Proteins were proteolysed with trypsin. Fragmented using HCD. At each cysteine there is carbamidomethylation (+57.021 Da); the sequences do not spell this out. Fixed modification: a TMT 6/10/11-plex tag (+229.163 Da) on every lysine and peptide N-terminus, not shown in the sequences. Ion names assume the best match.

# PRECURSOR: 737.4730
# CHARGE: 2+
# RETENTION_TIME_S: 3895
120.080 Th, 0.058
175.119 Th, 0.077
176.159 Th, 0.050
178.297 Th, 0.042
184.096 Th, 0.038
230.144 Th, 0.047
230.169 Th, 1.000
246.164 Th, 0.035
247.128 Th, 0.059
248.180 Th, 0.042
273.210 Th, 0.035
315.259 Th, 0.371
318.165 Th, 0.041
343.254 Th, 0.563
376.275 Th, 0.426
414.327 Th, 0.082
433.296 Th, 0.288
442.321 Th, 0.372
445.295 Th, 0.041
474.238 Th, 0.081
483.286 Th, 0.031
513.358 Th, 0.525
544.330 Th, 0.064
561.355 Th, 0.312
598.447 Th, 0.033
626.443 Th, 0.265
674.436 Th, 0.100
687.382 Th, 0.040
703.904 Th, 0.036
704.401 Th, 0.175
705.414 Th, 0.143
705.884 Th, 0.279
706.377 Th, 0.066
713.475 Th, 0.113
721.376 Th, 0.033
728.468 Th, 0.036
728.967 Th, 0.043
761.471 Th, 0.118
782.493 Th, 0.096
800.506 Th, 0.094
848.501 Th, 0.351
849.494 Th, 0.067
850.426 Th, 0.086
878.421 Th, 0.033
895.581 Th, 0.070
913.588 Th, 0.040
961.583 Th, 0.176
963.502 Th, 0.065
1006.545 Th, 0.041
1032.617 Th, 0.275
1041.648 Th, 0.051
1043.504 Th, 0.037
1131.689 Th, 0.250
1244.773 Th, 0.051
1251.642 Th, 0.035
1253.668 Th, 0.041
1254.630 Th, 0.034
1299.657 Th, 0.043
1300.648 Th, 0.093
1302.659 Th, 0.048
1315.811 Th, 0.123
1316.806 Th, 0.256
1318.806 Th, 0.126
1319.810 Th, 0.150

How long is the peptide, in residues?
A total of 10 residues.

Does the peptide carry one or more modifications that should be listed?
The answer is no.

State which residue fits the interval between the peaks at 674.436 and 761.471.
The difference is 87.035, which corresponds to serine (S), residue mass 87.032.

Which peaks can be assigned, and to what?
whole tag 230.169; b1 343.254; b3 513.358; y1 376.275; b2 442.321; a1 315.259; y6 848.501; y3 561.355; y2 433.296; y8 1032.617; b4 626.443; y9 1131.689; y7 961.583; y5 761.471; b5 713.475; y4 674.436; b6-H2O 782.493; b6 800.506; a2 414.327; b7-H2O 895.581; y3-NH3 544.330; b8 1041.648; prec-H2O²⁺ iso1 728.967; b7 913.588; prec-H2O²⁺ 728.468; a4 598.447

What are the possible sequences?
IVAISSIQGK
Certainty: confident

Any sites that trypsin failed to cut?
No, none.

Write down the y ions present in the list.
y1, y2, y3, y4, y5, y6, y7, y8 and y9.